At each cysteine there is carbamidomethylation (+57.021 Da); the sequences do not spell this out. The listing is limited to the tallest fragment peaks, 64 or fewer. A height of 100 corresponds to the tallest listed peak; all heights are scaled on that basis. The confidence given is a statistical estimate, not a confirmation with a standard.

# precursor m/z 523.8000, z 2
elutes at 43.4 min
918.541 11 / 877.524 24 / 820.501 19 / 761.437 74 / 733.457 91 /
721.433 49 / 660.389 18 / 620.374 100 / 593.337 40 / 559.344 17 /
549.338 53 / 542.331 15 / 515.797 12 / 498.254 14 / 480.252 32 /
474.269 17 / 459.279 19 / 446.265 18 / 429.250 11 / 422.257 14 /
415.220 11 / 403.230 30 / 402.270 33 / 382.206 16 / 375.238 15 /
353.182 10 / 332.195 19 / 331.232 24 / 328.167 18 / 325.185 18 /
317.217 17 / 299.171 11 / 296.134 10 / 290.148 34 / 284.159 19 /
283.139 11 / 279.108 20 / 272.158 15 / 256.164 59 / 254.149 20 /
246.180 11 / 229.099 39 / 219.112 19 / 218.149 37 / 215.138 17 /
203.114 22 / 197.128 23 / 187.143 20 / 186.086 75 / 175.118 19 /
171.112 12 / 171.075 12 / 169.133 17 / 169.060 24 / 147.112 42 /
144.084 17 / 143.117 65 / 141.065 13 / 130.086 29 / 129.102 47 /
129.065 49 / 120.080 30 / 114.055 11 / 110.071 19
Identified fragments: imm(F) 120.080 | b2 129.065 | y1-H2O 129.102 | y1-NH3 130.086 | y1 147.112 | b3 186.086 | y2 218.149 | internal ALA 256.164 | internal AFA 290.148 | b4-H2O 296.134 | internal GQL 299.171 | y3 331.232 | internal LAF 332.195 | y4 402.270 | internal LAFA 403.230 | b6-H2O 480.252 | y5 549.338 | y6 620.374 | y7 733.457 | y9 918.541
Sequences that fit:
#1 GAGQLAFALAK, 99%
Formula: C48H79N13O13
Calculated mass: 1045.5920 Da
Explained intensity: 47%
Bond coverage: 9 of 10
Neutral mass: 1045.585 Da
Residues the ladder does not order: G1-A2

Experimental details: Organism(s): Homo sapiens. Fragmentation = HCD.